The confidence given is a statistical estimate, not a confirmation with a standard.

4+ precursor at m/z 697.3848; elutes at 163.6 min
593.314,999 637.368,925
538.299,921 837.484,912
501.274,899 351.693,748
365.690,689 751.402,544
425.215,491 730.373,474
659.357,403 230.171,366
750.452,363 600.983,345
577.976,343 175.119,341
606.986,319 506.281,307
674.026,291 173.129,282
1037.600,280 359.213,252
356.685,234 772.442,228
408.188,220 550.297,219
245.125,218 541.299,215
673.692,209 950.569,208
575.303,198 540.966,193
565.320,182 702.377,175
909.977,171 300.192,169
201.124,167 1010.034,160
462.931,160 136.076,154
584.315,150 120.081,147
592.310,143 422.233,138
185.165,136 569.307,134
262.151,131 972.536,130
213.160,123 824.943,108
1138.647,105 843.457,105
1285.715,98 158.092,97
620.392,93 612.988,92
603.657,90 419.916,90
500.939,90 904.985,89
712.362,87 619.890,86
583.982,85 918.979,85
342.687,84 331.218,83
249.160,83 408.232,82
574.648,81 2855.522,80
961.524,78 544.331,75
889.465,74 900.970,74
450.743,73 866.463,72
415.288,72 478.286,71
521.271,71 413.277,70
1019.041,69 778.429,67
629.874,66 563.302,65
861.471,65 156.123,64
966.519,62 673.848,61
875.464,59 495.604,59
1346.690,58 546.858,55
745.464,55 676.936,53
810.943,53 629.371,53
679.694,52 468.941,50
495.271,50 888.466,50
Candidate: (tmt)-EFSHLGK(tmt)EDFTSLSLVLYSR [99%]
PTMs: a TMT 6/10/11-plex tag on the N-terminus and a TMT 6/10/11-plex tag on K7 | Formula: C122[13C]8H202N28[15N]2O37 | Backbone bonds with an ion: 19 of 19 | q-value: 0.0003 | Source protein: Vitamin D-binding protein (GC, P02774) | Measured neutral mass: 2785.510 Da
Interpreted peaks:
* 593.314 = b3
* 637.368 = y5
* 538.299 = y4
* 837.484 = y7
* 501.274 = b9^3
* 365.690 = b4^2
* 751.402 = b9^2
* 425.215 = y3
* 730.373 = b4
* 659.357 = int. GK(tmt)ED
* 230.171 = intact tag
* 750.452 = y6
* 175.119 = y1
* 506.281 = b2
* 173.129 = int. SL-28
* 1037.600 = y9
* 359.213 = b1
* 356.685 = b4-18^2
* 408.188 = y3-17
* 550.297 = b10^3
* 245.125 = y2-17
* 950.569 = y8
* 575.303 = b3-18
* 565.320 = a3
* 702.377 = a4
* 909.977 = b12-18^2
* 300.192 = int. SLV
* 201.124 = int. SL
* 1010.034 = b14-18^2
* 462.931 = b8^3
* 136.076 = Imm-Y
* 584.315 = b11^3 isotope
* 120.081 = Imm-F
* 422.233 = b5^2
* 185.165 = int. LV-28
* 262.151 = y2
* 972.536 = y15^2
* 213.160 = int. LV
* 824.943 = b10^2
* 1138.647 = y10
* 843.457 = b5
* 1285.715 = y11
* 158.092 = y1-17
* 612.988 = b12^3
* 419.916 = b7^3
* 712.362 = b4-18
* 583.982 = b11^3
* 918.979 = b12^2
* 331.218 = a1
* 544.331 = int. GK(tmt)E
* 450.743 = b6^2
* 866.463 = b11-18^2
* 415.288 = int. GK(tmt)
* 478.286 = a2
* 521.271 = y4-17
* 413.277 = int. LSLV
* 1019.041 = b14^2
* 629.874 = b7^2 isotope
* 966.519 = b13-18^2
* 875.464 = b11^2
* 629.371 = b7^2
* 679.694 = b14^3

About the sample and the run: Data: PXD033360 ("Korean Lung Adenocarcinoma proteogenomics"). The sample derives from Homo sapiens. Sample conditions: material: lung tissue; clinical group: never-smoker lung adenocarcinoma without EGFR or ALK alteration; extract: tryptic peptides, high-pH reversed-phase fraction, global proteome; fraction: 12. Enzyme: trypsin. Peptides were fragmented with HCD and the spectra were recorded on Q Exactive.